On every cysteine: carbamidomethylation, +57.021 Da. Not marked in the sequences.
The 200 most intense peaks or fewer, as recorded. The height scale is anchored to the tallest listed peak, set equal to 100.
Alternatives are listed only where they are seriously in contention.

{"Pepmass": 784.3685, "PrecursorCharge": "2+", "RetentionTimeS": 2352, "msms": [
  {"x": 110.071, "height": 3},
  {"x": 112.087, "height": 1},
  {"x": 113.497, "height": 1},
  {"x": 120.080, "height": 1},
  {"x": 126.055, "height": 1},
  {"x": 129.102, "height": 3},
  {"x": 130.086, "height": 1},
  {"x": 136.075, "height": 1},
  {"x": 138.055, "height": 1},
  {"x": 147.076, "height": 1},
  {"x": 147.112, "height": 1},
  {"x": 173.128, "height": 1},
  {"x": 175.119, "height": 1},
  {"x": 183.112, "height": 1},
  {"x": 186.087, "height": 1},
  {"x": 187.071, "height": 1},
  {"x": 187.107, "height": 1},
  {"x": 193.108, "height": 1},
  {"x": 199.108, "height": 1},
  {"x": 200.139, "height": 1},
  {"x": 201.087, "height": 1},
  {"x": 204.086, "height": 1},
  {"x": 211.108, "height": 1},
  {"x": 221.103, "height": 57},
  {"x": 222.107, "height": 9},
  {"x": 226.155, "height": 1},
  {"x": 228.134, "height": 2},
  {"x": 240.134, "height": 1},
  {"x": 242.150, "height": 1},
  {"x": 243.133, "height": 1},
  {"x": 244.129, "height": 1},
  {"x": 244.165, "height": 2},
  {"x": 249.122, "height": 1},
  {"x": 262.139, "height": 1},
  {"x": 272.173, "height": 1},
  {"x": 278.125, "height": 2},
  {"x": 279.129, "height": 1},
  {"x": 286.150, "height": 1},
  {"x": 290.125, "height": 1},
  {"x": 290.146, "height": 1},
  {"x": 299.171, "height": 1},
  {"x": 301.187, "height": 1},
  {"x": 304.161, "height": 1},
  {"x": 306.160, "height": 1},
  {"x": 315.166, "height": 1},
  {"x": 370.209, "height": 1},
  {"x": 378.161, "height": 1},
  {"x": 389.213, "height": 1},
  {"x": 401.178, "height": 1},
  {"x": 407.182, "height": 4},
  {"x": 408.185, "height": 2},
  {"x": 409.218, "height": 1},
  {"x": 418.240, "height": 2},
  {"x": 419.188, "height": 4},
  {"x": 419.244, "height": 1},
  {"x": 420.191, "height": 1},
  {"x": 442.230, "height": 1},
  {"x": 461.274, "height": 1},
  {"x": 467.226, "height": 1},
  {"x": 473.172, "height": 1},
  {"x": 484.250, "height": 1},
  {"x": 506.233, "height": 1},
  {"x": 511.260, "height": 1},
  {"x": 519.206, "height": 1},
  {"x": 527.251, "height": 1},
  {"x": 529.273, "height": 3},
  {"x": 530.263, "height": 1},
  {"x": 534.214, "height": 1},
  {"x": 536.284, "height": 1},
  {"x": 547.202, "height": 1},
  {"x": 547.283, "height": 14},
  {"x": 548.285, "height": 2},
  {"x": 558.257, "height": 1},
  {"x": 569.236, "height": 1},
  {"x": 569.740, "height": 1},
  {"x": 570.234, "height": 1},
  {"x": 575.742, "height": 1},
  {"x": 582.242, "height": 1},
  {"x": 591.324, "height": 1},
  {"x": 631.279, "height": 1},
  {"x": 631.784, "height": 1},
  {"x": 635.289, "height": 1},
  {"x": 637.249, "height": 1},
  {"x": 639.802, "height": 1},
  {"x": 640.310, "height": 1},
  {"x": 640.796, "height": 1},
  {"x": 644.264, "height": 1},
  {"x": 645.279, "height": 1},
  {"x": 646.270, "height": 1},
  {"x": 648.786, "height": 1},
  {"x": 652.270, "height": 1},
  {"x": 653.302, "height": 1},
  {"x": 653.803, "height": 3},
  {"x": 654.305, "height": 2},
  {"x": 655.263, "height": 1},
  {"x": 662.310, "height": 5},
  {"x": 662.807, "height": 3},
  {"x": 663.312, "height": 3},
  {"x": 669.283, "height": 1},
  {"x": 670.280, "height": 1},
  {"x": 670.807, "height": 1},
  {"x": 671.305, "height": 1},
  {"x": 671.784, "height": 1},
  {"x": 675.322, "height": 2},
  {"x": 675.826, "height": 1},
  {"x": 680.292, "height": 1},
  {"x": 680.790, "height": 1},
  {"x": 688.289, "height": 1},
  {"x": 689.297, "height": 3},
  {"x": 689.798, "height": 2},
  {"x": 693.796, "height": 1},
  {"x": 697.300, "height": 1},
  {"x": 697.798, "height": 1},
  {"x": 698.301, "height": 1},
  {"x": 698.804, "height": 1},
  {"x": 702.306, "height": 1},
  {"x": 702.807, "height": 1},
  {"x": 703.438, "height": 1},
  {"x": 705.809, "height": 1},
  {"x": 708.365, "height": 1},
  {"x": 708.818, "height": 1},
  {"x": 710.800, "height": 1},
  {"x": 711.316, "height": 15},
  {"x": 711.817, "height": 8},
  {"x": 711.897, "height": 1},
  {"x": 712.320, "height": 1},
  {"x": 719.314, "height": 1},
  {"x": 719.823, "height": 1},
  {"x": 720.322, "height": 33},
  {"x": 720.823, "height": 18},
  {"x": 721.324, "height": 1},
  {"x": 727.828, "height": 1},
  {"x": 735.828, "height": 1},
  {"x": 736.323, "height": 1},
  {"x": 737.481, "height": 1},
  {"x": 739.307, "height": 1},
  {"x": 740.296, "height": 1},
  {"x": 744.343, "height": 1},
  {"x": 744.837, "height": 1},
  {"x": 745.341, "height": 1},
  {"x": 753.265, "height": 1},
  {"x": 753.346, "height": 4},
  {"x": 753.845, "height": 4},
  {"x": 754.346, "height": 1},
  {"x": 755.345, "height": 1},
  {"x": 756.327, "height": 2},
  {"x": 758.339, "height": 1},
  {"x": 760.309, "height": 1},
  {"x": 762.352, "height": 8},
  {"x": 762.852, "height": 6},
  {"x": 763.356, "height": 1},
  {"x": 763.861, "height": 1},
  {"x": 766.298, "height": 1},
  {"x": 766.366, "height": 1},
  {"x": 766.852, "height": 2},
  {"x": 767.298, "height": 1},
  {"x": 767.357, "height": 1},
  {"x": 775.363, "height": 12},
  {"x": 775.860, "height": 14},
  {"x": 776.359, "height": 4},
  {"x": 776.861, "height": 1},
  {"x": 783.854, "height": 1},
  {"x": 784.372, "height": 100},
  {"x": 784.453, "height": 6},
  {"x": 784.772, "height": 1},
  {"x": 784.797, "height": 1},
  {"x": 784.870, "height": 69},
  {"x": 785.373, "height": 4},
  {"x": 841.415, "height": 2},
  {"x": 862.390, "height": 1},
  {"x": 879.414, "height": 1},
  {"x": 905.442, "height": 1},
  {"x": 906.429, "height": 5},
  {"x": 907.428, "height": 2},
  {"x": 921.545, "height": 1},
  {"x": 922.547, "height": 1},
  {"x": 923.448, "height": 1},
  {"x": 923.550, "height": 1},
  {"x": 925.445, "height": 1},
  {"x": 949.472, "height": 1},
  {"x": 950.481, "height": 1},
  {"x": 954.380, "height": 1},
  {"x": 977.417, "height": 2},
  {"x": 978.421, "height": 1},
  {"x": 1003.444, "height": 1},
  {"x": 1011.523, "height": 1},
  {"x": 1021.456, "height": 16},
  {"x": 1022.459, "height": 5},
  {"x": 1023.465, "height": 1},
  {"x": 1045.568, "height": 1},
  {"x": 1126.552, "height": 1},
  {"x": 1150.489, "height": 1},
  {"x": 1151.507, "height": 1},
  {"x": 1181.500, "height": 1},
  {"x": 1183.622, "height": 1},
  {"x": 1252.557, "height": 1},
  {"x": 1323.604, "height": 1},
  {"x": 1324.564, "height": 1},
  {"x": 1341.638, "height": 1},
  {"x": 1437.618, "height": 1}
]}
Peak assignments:
y(1)+	147.112
y(2)+	262.139
y(3)+	418.240
y(4)+	547.283
y(5)+	662.310
y(11)++	635.289
y(12)++	670.807
y(13)++	727.828
b(2)+	228.134
b(3)+	299.171
b(4)+	370.209
b(5)+	484.250
b(9)+	906.429
b(10)+	1021.456
b(11)+	1150.489
b(12)++	653.803
b(13)++	711.316
y(1)-H2O+	129.102
y(1)-NH3+	130.086
y(2)-H2O+	244.129
y(4)-H2O+	529.273
y(5)-NH3+	645.279
y(8)-NH3+	954.380
y(10)-NH3+	1181.500
y(13)-NH3+	1437.618
y(13)-NH3++	719.314
b(2)-NH3+	211.108
b(5)-NH3+	467.226
b(10)-H2O+	1003.444
b(13)-H2O++	702.306
a(2)+	200.139
prec-H2O++	775.363
prec-NH3++	775.860
prec++	784.372
DER internal	401.178
Imm-R-NH3	112.087
y(3)+ 13C	419.244
y(4)+ 13C	548.285
b(12)++ 13C	654.305
y(5)+ 13C	663.312
y(12)++ 13C	671.305
b(13)-H2O++ 13C	702.807
b(13)++ 13C	711.817
b(13)++ 13C2	712.320
prec-NH3++ 13C	776.359
prec-NH3++ 13C2	776.861
b(9)+ 13C	907.428
b(10)+ 13C	1022.459
b(10)+ 13C2	1023.465
Sequence: INAANIATDDERDK + a sodium ion in place of a proton (+21.982 Da) (site open), probability 0.90
Source protein: Sodium/potassium-transporting ATPase subunit beta-2 (ATP1B2, Q28030) | Taxon: Bos taurus | Precursor neutral mass: 1566.722 Da

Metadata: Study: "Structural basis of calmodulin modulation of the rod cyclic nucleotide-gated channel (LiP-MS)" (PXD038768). The sample comes from Bos taurus. Recorded for this sample: material: rod outer segment membranes. Proteins were subjected to digestion with trypsin. Instrument: Orbitrap Exploris 480, HCD.